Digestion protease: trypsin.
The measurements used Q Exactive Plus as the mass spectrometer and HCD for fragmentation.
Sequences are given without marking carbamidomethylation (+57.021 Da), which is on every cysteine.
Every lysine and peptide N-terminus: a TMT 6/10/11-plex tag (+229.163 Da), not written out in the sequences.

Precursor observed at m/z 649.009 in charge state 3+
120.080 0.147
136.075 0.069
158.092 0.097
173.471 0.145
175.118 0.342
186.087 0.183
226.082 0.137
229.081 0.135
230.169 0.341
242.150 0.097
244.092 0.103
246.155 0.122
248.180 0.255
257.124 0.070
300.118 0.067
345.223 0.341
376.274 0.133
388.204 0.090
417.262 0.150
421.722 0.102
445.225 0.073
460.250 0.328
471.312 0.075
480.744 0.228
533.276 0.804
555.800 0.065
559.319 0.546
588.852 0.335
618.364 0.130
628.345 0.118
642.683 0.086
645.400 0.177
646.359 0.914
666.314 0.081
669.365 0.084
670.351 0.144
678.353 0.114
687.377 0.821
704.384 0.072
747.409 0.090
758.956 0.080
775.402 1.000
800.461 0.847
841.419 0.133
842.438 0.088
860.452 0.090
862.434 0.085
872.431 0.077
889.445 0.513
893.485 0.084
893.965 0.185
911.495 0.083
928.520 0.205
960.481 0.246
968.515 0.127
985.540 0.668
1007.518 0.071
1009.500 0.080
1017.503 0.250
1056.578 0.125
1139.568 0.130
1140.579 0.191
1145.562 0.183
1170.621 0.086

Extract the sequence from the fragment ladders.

Precursor (3+) at m/z 649.009: neutral mass 1944.005 Da.

From the C-terminus, the y series, with water plus one proton (19.018) as its origin:
y1 175.118: +156.100 = R
y2 246.155: +71.037 = A
y3 345.223: +99.068 = V
y4 460.250: +115.027 = D
y5 559.319: +99.069 = V
y6 687.377: +128.058 = Q
y7 800.461: +113.084 = L/I
y8 928.520: +128.059 = Q
y9 985.540: +57.020 = G
y10 1056.578: +71.038 = A
y11 1170.621: +114.043 = N
Last y ion to MH+: 774.39 = a stretch of undetermined residues

b series read N-terminus first; origin at a proton (1.007):
b ion 533.276: +532.269 = a stretch of undetermined residues
b ion 646.359: +113.083 = L/I
b ion 775.402: +129.043 = E
b ion 889.445: +114.043 = N
b ion 960.481: +71.036 = A
b ion 1017.503: +57.022 = G
b ion 1145.562: +128.059 = Q

Result: {532.269}LENAGQLQVDVAR, incomplete where a mass is shown. L = Leu or Ile.

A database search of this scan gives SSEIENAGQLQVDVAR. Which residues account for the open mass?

532.269: [+229.1629]-SSE, 532.270 by calculation
Its calculated mass is 1944.012 Da, and the precursor gives 1944.005.

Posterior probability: 0.99
Annotated peaks: 175.118 [y1]; 246.155 [y2]; 345.223 [y3]; 460.250 [y4]; 559.319 [y5]; 687.377 [y6]; 800.461 [y7]; 928.520 [y8]; 985.540 [y9]; 1056.578 [y10]; 1170.621 [y11]; 533.276 [b3]; 646.359 [b4]; 775.402 [b5]; 889.445 [b6]; 960.481 [b7]; 1017.503 [b8]; 1145.562 [b9]; 158.092 [y1-17]; 669.365 [y6-18]; 670.351 [y6-17]; 911.495 [y8-17]; 968.515 [y9-17]; 628.345 [b4-18]; 618.364 [a4]; 747.409 [a5]; 186.087 [internal NA]; 226.082 [internal EN-18]; 242.150 [internal QL]; 244.092 [internal EN]; 257.124 [internal AGQ]; 230.169 [cleaved tag]